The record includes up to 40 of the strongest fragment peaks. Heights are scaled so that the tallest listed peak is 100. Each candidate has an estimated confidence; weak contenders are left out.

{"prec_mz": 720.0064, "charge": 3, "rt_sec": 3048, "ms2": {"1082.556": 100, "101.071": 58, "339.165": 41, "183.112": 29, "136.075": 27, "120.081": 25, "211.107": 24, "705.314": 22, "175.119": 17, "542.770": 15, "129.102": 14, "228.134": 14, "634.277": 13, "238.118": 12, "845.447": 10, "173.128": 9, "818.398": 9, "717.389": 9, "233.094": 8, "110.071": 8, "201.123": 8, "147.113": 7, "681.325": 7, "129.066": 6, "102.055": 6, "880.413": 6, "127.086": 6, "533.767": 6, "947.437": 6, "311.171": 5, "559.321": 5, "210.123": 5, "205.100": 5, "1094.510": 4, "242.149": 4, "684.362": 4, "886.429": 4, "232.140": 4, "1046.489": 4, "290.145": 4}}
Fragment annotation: 175.12 y1 +R, 290.15 y2 +D, 634.28 y5 +TNE, 705.31 y6 +A, 818.40 y7 +I, 947.44 y8 +E, 1094.51 y9 +F, 880.41 b8, 1046.49 b10-H2O, 102.06 Imm-E, 110.07 Imm-H, 120.08 Imm-F
Rank 1: VSDIVHNDPSFEIATNEDR (prob. 90%)
Calculated mass: 2156.9974 Da
Error: -0.0 ppm
Bonds covered: 8 of 18
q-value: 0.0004
Protein: Rabaptin-5-associated exchange factor for Rab5 (Rabex-5, Q9W0H9)
Location: 189-207
Taxon: Drosophila melanogaster
Neutral mass: 2156.997 Da
Order not shown by the fragments: V1-D8, P9-S10, T15-E17

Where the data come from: Sample origin: Drosophila melanogaster. The proteins underwent trypsin digestion. How were the spectra acquired? On Q Exactive, using HCD.